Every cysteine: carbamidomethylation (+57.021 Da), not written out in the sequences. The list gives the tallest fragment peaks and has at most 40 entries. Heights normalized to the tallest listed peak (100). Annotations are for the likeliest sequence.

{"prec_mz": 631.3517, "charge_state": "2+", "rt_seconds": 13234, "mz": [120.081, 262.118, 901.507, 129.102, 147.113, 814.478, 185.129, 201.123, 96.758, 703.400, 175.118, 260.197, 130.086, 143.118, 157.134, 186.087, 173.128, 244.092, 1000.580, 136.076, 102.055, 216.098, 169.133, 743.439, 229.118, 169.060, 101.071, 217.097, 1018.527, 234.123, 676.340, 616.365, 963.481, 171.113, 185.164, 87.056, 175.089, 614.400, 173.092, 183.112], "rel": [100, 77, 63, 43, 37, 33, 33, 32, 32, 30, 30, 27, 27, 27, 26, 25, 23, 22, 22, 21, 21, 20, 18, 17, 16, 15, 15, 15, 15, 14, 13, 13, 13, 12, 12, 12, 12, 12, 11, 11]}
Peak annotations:
| m/z | ion |
|---|---|
| 175.12 | y1 |
| 614.40 | y5 |
| 743.44 | y6 |
| 814.48 | y7 |
| 901.51 | y8 |
| 1000.58 | y9 |
| 262.12 | b2 |
| 234.12 | a2 |
| 87.06 | immonium N |
| 102.06 | immonium E |
| 120.08 | immonium F |
Ranking:
* FNVSAEVINLR (confidence 99%)
PTMs: none
Bonds covered: 6 of 10
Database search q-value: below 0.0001
Residues whose order the peaks leave open: F1-N2, V7-L10

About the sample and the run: Organism: Trichoplax sp. H2. Conditions of this sample: material: whole animals. Enzyme: trypsin. Instrument: Q Exactive; fragmentation: HCD.